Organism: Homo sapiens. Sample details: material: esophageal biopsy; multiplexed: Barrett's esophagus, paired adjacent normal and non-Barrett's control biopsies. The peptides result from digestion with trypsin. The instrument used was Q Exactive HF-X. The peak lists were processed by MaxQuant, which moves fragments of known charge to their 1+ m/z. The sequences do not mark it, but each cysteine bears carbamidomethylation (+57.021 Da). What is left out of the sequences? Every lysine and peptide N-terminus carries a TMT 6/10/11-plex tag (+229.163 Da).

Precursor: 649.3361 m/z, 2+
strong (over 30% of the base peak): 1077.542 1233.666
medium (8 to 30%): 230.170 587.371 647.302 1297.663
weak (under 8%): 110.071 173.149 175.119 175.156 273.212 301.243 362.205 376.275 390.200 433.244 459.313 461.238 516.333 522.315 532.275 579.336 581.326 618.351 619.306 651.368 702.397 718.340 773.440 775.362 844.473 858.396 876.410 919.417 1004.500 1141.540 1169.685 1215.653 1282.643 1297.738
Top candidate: CAADAGM[+15.9949]K
Assignment confidence: almost certain
Modified residues: oxidation on M7
Elemental formula: C47[13C]8H94N12[15N]2O17S2
Calculated mass: 1296.6572 Da
Precursor error: +0.4 ppm
Share of listed intensity explained: 40%
Cleavages seen: 7 of 7
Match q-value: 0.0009
Protein's organism: Homo sapiens
Residues whose order the peaks leave open: none
Peak assignments:
mz,ion
376.275,y1
651.368,y4
390.200,b1
461.238,b2
532.275,b3
647.302,b4
718.340,b5
775.362,b6
459.313,y2-CH4SO
516.333,y3-CH4SO
587.371,y4-CH4SO
702.397,y5-CH4SO
773.440,y6-CH4SO
844.473,y7-CH4SO
858.396,b7-CH4SO
362.205,a1
433.244,a2
619.306,a4
1297.663,precursor
230.170,cleaved tag